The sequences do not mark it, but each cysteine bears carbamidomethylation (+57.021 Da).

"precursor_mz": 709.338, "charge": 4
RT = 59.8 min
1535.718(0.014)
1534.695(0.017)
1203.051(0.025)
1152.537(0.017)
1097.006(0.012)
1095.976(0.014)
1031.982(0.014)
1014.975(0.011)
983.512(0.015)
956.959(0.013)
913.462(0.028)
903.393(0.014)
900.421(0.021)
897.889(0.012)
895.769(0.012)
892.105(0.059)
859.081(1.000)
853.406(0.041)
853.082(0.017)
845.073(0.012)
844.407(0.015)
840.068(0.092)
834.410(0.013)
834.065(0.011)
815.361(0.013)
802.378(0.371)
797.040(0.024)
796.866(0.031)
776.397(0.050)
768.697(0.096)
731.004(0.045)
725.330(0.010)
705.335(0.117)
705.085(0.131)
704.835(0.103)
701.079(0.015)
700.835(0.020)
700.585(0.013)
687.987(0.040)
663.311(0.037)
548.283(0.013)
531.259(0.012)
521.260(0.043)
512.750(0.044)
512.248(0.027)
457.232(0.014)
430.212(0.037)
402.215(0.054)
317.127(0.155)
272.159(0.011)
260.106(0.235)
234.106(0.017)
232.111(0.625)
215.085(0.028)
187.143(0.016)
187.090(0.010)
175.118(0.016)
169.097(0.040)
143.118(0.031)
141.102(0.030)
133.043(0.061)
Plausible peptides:
1. CVGITIETRPDYCLDQHLDEMLR [99%]
Elemental formula: C119H192N34O40S3
Calculated mass: 2833.3197 Da
Bond coverage: 14 of 22
Measured neutral mass: 2833.323 Da
Order not fixed by the main ion series: T8-D11, Y12-D15, E20-L22
Fragment annotation: a1+ at 133.043; y1+ at 175.118; a2+ at 232.111; b2+ at 260.106; internal GIT at 272.159; b3+ at 317.127; y3-NH3+ at 402.215; b4+ at 430.212; y7++ at 457.232; y8-H2O++ at 512.248; y8-NH3++ at 512.750; y8++ at 521.260; b5+ at 531.259; y4+ at 548.283; y5+ at 663.311; y16+++ at 687.987; precursor-H2O++++ at 704.835; precursor-NH3++++ at 705.085; precursor-NH3++++ M+1 at 705.335; y17+++ at 731.004; y18+++ at 768.697; y6+ at 776.397; y12++ at 796.866; y19+++ at 802.378; y20+++ at 840.068; y21+++ at 859.081; y22+++ at 892.105; y7+ at 913.462; y18++ at 1152.537; y19++ at 1203.051

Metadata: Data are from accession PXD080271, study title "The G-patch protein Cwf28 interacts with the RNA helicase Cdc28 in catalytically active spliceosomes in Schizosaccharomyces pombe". Sample origin: Schizosaccharomyces pombe. Conditions of this sample: strain: h- cwf28-TAP::KanMX4; genotype: Cwf28 C-terminally TAP-tagged; material: tandem affinity purification eluate from cells; treatment: bait: Cwf28-TAP; medium: YE + 5S, 32 °C; extract: tandem affinity purification, tryptic digest. Protease used: trypsin. Mass spectrometer LTQ Orbitrap Elite, fragmentation HCD.